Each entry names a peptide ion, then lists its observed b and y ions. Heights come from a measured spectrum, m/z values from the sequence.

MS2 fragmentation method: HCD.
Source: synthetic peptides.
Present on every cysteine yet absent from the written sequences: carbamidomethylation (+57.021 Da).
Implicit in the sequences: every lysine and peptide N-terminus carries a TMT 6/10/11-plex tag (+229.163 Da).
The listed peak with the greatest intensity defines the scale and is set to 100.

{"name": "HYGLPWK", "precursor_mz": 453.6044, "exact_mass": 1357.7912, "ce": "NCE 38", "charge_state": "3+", "data": [[184.118,3,"b1++"],[265.650,11,"b2++"],[294.161,31,"b3++"],[330.208,22,"y3++"],[350.703,2,"b4++"],[367.229,89,"b1+"],[376.276,100,"y1+"],[530.292,22,"b2+"],[562.355,87,"y2+"],[587.314,77,"b3+"],[659.408,35,"y3+"],[700.398,14,"b4+"]]}

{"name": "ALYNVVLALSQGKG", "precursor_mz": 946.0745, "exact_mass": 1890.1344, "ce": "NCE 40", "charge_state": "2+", "data": [[301.207,100,"b1+"],[414.291,81,"b2+"],[433.297,15,"y2+"],[490.319,35,"y3+"],[577.355,42,"b3+"],[618.377,18,"y4+"],[691.398,96,"b4+"],[705.409,45,"y5+"],[790.466,70,"b5+"],[818.493,26,"y6+"],[889.530,87,"y7+"],[1002.615,46,"y8+"],[1073.656,20,"b8+"],[1101.683,16,"y9+"],[1186.740,6,"b9+"]]}

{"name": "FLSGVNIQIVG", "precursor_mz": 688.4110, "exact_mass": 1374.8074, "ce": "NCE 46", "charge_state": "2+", "data": [[175.108,3,"y2+"],[377.239,24,"b1+"],[490.323,22,"b2+"],[577.355,25,"b3+"],[634.376,92,"b4+"],[733.445,55,"b5+"],[847.488,100,"b6+"],[960.572,7,"b7+"],[1088.630,2,"b8+"]]}

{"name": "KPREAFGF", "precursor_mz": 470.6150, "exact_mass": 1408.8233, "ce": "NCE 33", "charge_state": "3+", "data": [[166.086,100,"y1+"],[223.108,83,"y2+"],[294.218,38,"b1++"],[370.176,8,"y3+"],[485.316,10,"b4++"],[520.834,27,"b5++"],[587.428,6,"b1+"],[594.369,40,"b6++"],[622.879,92,"b7++"],[823.410,41,"y7+"]]}

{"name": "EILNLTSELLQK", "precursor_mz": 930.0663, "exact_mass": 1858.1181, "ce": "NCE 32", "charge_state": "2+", "data": [[359.213,100,"b1+"],[376.276,78,"y1+"],[472.297,95,"b2+"],[504.334,67,"y2+"],[585.381,78,"b3+"],[617.418,52,"y3+"],[699.424,77,"b4+"],[730.502,36,"y4+"],[812.508,62,"b5+"],[859.545,18,"y5+"],[913.556,39,"b6+"],[946.577,49,"y6+"],[1000.588,14,"b7+"],[1047.625,73,"y7+"],[1129.630,39,"b8+"],[1160.709,33,"y8+"],[1242.714,36,"b9+"],[1274.752,53,"y9+"],[1355.798,29,"b10+"],[1387.836,41,"y10+"],[1483.857,18,"b11+"],[1500.920,25,"y11+"]]}